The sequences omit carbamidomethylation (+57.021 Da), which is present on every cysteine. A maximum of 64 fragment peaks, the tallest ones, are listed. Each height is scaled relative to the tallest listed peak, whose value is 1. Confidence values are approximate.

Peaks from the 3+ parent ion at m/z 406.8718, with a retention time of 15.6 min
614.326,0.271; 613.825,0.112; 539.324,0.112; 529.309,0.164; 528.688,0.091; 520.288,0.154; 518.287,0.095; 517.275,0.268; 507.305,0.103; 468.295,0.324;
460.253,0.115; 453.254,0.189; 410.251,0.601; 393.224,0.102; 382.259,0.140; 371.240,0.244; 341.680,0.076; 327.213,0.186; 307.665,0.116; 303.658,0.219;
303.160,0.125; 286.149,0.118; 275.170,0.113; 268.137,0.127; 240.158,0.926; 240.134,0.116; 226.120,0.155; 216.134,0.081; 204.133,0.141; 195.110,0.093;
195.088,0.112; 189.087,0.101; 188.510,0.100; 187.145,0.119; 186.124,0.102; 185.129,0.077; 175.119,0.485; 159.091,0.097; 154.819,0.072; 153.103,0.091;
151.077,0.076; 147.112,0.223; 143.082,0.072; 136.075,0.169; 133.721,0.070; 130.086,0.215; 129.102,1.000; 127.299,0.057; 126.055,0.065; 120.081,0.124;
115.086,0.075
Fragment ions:
- y1-H2O+, 129.102
- b4-H3PO4+, 410.251
- y8+, 614.326
- y7+, 517.275
- y1+, 147.112
- y1-NH3+, 130.086
- b3+, 327.213
- y2+, 204.133
- y8++, 307.665
- y6+, 460.253
- y3+, 275.170
- b5-H3PO4+, 507.305
- y2-H2O+, 186.124
Interpretation: RLGT(ph)PPGGGAAGK (confidence 99%)
Formula: C48H84N17O18P
Error: +1.5 ppm
Cleavages seen: 7 of 12
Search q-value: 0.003
Source protein: Potassium/sodium hyperpolarization-activated cyclic nucleotide-gated channel 1 (Hcn1, O88704)
Position in protein: 36-48
Protein's organism: Mus musculus
Precursor neutral mass: 1217.594 Da
Order not shown by the fragments: R1-G3, T4-P5, G8-A10

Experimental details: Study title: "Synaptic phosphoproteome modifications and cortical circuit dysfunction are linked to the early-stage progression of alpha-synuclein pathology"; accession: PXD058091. The material is from Mus musculus. Conditions of this sample: strain: C57; material: sensorimotor cortex homogenate; treatment: monomeric alpha-synuclein (control); time: 3 months post-injection; extract: phosphopeptide enrichment (PolyMAC). The peptides come from proteins digested with trypsin. MS instrument: Orbitrap Fusion Lumos | fragmentation: HCD.